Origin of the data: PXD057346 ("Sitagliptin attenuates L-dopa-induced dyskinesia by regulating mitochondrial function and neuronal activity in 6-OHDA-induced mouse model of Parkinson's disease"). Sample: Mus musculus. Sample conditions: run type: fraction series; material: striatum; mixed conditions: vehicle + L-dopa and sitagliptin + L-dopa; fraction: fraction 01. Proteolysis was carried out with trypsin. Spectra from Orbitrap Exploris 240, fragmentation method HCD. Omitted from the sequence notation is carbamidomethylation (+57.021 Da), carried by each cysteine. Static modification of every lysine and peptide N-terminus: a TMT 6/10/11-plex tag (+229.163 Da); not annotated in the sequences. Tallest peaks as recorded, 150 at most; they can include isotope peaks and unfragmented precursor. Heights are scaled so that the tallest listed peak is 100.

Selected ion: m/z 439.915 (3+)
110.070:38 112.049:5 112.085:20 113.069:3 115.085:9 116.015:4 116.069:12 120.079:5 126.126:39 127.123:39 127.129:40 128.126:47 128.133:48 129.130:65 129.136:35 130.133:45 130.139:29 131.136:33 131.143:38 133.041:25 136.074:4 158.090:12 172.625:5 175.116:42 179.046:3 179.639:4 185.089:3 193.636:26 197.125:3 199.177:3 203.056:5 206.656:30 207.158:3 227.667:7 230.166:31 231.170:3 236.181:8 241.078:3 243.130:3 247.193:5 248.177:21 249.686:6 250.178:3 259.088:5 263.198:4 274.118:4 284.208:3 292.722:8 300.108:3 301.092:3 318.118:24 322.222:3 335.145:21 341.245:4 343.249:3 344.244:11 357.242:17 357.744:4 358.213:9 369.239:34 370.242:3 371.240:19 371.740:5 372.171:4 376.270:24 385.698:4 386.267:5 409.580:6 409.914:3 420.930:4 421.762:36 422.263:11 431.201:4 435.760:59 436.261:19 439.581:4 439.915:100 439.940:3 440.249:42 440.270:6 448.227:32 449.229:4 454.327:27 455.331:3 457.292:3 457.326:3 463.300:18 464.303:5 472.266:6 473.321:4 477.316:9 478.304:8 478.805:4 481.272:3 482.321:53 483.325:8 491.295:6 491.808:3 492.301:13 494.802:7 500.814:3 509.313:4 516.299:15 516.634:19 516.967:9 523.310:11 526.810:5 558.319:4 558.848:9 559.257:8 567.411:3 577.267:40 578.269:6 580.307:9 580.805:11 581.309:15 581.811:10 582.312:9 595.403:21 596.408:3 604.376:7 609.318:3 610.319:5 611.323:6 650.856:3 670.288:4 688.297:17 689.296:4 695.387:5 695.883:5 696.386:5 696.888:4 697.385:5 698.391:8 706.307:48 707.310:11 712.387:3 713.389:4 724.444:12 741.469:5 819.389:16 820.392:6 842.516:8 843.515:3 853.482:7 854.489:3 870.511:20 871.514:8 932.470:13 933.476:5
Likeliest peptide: RIIEEICR
Certainty: firm
Also possible: none in contention
Mods: only the fixed ones
Calculated mass: 1316.7437 Da
Explained intensity: 65%
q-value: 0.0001
Species: Mus musculus
Measured neutral mass: 1316.723 Da
Order taken from the database: none
Peak annotations: 112.09 is R-NH3 immonium, 126.13 is reporter ion, 127.12 is reporter ion, 127.13 is reporter ion, 128.13 is reporter ion, 128.13 is reporter ion, 129.13 is reporter ion, 129.14 is reporter ion, 130.13 is reporter ion, 130.14 is reporter ion, 131.14 is reporter ion, 131.14 is reporter ion, 133.04 is C(cam) immonium, 158.09 is y1-NH3, 175.12 is y1, 193.64 is b1^2, 230.17 is whole tag, 231.17 is whole tag isotope, 241.08 is internal-EE-H2O, 243.13 is internal-IE, 250.18 is b2^2, 259.09 is internal-EE, 274.12 is internal-IC, 318.12 is y2-NH3, 335.15 is y2, 371.24 is b4^2, 371.74 is b4^2 isotope, 372.17 is internal-IEE, 386.27 is b1, 431.20 is y3-NH3, 435.76 is b5^2, 436.26 is b5^2 isotope, 439.92 is prec^3, 440.25 is prec^3 isotope, 448.23 is y3, 449.23 is y3 isotope, 482.32 is b2-NH3, 483.33 is b2-NH3 isotope, 492.30 is b6^2, 559.26 is y4-H2O, 577.27 is y4, 578.27 is y4 isotope, 595.40 is b3-NH3, 596.41 is b3-NH3 isotope, 688.30 is y5-H2O, 689.30 is y5-H2O isotope, 706.31 is y5, 707.31 is y5 isotope, 724.44 is b4-NH3, 741.47 is b4, 819.39 is y6, 820.39 is y6 isotope, 842.52 is a5, 843.52 is a5 isotope, 853.48 is b5-NH3, 854.49 is b5-NH3 isotope, 870.51 is b5, 871.51 is b5 isotope, 932.47 is y7, 933.48 is y7 isotope